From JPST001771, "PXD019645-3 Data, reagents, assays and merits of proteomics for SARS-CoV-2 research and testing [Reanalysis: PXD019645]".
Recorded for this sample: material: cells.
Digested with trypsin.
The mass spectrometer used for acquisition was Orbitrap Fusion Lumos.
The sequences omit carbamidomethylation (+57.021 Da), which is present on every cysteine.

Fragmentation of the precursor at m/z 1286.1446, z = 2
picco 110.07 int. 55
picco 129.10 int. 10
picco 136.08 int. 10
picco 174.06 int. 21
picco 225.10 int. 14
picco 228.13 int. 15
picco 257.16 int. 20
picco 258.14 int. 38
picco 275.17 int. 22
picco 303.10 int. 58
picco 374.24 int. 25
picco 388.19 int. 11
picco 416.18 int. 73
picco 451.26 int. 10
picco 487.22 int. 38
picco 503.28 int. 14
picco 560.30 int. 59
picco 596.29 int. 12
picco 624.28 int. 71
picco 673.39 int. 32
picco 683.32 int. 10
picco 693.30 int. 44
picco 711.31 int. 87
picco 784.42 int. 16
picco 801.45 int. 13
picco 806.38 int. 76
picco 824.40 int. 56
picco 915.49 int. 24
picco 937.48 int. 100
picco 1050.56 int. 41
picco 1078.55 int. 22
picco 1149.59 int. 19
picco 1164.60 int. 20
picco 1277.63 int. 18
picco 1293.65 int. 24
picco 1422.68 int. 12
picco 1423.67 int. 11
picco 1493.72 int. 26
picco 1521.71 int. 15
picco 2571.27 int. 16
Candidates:
#1 (ac)-MELAHSLLLNEEAYNQLGEVQK (prob. 99%)
Formula: C112H179N29O38S
Theoretical neutral mass: 2570.2687 Da
Backbone bonds with an ion: 20 of 21
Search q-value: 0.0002
Observed mass: 2570.275 Da
Order not shown by the fragments: Q21-K22
Explained peaks:
m/z 110.07: imm. H
m/z 129.10: y1-H2O
m/z 136.08: imm. Y
m/z 174.06: b1
m/z 225.10: HS internal
m/z 228.13: LN internal
m/z 257.16: y2-H2O
m/z 258.14: y2-NH3
m/z 275.17: y2
m/z 303.10: b2
m/z 374.24: y3
m/z 388.19: a3
m/z 416.18: b3
m/z 451.26: HSLL internal
m/z 487.22: b4
m/z 503.28: y4
m/z 560.30: y5
m/z 596.29: a5
m/z 624.28: b5
m/z 673.39: y6
m/z 683.32: a6
m/z 693.30: b6-H2O
m/z 711.31: b6
m/z 784.42: y7-NH3
m/z 801.45: y7
m/z 806.38: b7-H2O
m/z 824.40: b7
m/z 915.49: y8
m/z 937.48: b8
m/z 1050.56: b9
m/z 1078.55: y9
m/z 1149.59: y10
m/z 1164.60: b10
m/z 1277.63: precursor-NH3^2
m/z 1293.65: b11
m/z 1422.68: b12
m/z 1493.72: b13
m/z 1521.71: y13
m/z 2571.27: precursor